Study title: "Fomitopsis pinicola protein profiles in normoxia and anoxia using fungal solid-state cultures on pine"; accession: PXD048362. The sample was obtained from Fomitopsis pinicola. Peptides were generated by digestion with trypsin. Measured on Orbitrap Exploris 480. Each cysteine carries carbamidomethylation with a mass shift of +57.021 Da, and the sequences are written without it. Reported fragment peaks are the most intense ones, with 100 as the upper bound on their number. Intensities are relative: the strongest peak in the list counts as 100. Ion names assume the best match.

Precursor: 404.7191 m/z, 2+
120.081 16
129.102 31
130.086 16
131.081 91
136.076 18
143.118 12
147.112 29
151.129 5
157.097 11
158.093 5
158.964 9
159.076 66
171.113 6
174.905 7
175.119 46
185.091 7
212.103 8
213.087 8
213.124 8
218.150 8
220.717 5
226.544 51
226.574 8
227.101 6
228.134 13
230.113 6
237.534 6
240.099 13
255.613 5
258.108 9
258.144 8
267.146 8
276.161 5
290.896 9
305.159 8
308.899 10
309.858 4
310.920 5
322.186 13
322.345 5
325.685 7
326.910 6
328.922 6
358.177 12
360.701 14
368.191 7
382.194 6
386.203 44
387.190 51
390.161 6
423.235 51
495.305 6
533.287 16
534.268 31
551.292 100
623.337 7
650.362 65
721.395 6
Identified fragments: y(1) +R at 175.119 | y(2) +F at 322.186 | y(3) +T at 423.235 | y(4) +Q at 551.292 | y(5) +V at 650.362 | y(5)^2 at 325.685 | y(6) +A at 721.395 | b(2) +SA at 159.076 | b(3) +V at 258.144 | b(4) +Q at 386.203 | y(1)-17 at 158.093 | y(2)-17 at 305.159 | y(4)-18 at 533.287 | y(4)-17 at 534.268 | y(4)-18^2 at 267.146 | b(4)-18 at 368.191 | a(2) at 131.081 | AV-28 internal at 143.118 | AV internal at 171.113 | QT-18 internal at 212.103 | VQ internal at 228.134 | QT internal at 230.113 | imm. F at 120.081
Leading candidate: SAVQTFR
Confidence: 99%
PTMs: none; Chemical formula: C35H57N11O11; Explained intensity: 60%; Measured neutral mass: 807.424 Da; Stretches of unproven order: none